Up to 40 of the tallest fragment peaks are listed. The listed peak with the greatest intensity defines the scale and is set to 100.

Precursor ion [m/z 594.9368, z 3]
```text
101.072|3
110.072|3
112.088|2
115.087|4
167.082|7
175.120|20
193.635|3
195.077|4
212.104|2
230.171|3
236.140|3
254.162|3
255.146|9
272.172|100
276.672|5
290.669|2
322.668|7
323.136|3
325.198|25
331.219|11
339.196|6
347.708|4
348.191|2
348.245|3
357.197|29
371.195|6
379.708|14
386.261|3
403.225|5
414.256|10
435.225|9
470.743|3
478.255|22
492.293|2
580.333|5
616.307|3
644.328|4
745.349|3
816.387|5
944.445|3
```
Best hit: (tmt)-TM(ox)PS(ph)PQAETQDPR (99%)
Calculated monoisotopic mass: 1781.7858 Da
Share of listed intensity explained: 56%
From protein: DENN domain-containing protein 1A (Dennd1a, Q8K382)
Precursor neutral mass: 1781.789 Da
Order taken from the database: P3-P5, T9-D11
Fragment matches: {"imm(Q)": 101.072, "imm(R-NH3)": 112.088, "y1": 175.120, "tag ion": 230.171, "y2-H2O": 254.162, "y2-NH3": 255.146, "y2": 272.172, "b1": 331.219, "b2-CH4SO": 414.256, "b2": 478.255, "y5": 616.307, "b4-H3PO4": 644.328, "y6": 745.349, "y7": 816.387, "y8": 944.445}

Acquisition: The sample originates from Mus musculus. Sample conditions: method: TMT labelled, phosphopeptide enrichment, LC-MS/MS. Proteins were digested with trypsin. Fragmentation | HCD.